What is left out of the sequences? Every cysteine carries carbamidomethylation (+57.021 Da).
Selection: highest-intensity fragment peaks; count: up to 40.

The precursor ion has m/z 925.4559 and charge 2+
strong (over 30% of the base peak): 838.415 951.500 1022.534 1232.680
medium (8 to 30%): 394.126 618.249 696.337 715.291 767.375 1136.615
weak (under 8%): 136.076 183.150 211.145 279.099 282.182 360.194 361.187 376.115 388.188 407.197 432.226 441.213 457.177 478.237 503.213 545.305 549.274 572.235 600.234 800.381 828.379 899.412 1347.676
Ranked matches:
1. (-17.03)-QLYDDPIAIAAFAAMEK (confidence 0.99)
Modified residues: cyclisation to pyroglutamate on the N-terminus
Molecular formula: C85H128N18O26S
Theoretical neutral mass: 1848.8968 Da
Matched intensity: 95%
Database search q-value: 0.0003
Peak labels: Imm-Y 136.08; internal PI-CO 183.15; internal PI 211.15; internal YD 279.10; internal PIA 282.18; a3 360.19; internal AAFA 361.19; b3 388.19; internal YDD 394.13; y3 407.20; y4 478.24; b4 503.21; y5 549.27; b5-H2O 600.23; b5 618.25; y6 696.34; b6 715.29; y7 767.38; a7 800.38; b7 828.38; y8 838.42; b8 899.41; y9 951.50; y10 1022.53; y12 1232.68; y13 1347.68

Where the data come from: Proteins were subjected to digestion with trypsin. Run on Q Exactive.